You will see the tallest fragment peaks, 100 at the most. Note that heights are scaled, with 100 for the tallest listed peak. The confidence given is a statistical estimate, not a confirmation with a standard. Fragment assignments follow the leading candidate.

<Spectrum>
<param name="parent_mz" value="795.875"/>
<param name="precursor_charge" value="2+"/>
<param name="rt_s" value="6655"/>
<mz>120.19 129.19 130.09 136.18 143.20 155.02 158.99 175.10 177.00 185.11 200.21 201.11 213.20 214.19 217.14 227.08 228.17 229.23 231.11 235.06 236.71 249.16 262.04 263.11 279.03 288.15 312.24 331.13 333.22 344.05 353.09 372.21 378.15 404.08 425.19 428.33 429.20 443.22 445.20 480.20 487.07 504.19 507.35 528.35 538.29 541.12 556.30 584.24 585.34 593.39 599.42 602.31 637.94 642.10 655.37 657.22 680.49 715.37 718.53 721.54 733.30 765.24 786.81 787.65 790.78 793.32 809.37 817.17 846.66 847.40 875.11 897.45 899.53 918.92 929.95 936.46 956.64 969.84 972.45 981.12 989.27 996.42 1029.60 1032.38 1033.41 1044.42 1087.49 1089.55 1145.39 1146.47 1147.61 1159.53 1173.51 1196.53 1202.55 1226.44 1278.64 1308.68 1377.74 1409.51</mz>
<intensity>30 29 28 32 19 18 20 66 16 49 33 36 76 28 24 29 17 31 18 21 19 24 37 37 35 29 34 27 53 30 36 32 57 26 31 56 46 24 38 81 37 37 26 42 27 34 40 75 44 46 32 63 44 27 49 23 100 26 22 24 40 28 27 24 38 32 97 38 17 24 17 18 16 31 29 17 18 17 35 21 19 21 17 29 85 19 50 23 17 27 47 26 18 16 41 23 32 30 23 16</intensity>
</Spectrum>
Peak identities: 120.19: Imm-F, 136.18: Imm-Y, 175.10: y1, 262.04: y2, 333.22: y3, 372.21: b3-NH3, 480.20: y4, 504.19: b4, 593.39: y5, 680.49: y6, 765.24: b6-NH3, 786.81: precursor-H2O++, 809.37: y7, 972.45: y8, 1087.49: y9, 1202.55: y10
Putative peptide: QLFDDYESLFASR, confident, 99%
Mods: none; Formula: C72H103N17O24; Calculated monoisotopic mass: 1589.7362 Da; Matched intensity: 24%; Bonds covered: 10 of 12; Species: Mycolicibacterium smegmatis; Observed mass: 1589.735 Da; Residues whose order the peaks leave open: Q1-F3

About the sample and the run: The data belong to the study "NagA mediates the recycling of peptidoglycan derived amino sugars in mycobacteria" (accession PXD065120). Source species: Mycolicibacterium smegmatis. Experimental condition: material: whole cells; medium: Middlebrook 7H9; time: mid-exponential phase (OD600 0.8); genotype: wild type. Cleaved with trypsin. Mass spectrometer: Orbitrap Fusion. The fragment scans are low resolution (about ±0.5 m/z).